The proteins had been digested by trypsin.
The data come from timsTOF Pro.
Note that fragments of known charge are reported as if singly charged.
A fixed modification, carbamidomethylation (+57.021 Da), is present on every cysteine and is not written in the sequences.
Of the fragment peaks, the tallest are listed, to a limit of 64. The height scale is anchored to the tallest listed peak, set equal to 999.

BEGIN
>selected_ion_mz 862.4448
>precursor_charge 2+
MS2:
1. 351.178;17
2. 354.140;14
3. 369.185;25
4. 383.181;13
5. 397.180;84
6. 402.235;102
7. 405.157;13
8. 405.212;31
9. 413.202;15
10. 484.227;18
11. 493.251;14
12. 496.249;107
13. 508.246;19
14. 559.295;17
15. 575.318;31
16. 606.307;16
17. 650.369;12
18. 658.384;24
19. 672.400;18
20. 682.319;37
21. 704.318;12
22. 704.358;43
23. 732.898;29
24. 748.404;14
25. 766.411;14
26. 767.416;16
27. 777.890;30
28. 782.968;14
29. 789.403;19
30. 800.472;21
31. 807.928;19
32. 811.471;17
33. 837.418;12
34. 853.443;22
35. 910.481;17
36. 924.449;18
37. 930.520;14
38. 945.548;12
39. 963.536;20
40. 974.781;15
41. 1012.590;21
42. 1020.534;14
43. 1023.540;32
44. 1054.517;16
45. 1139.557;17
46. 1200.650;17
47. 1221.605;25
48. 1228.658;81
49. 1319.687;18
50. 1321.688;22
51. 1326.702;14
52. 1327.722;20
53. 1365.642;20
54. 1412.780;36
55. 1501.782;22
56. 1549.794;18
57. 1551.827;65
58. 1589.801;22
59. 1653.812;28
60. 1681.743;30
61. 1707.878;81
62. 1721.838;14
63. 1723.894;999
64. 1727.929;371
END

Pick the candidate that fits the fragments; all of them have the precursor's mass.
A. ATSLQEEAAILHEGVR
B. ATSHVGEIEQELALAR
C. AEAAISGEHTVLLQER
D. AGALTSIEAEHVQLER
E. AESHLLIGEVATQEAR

Choose B, ATSHVGEIEQELALAR.

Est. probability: 0.90
Peaks accounted for:
672.40 → y6
800.47 → y7
1228.66 → y11
1327.72 → y12
732.90 → y13++
1551.83 → y14
397.18 → b4
496.25 → b5
682.32 → b7
924.45 → b9
1365.64 → b13
1549.79 → b15
606.31 → y11-NH3++
767.42 → y14-H2O++
853.44 → precursor-H2O++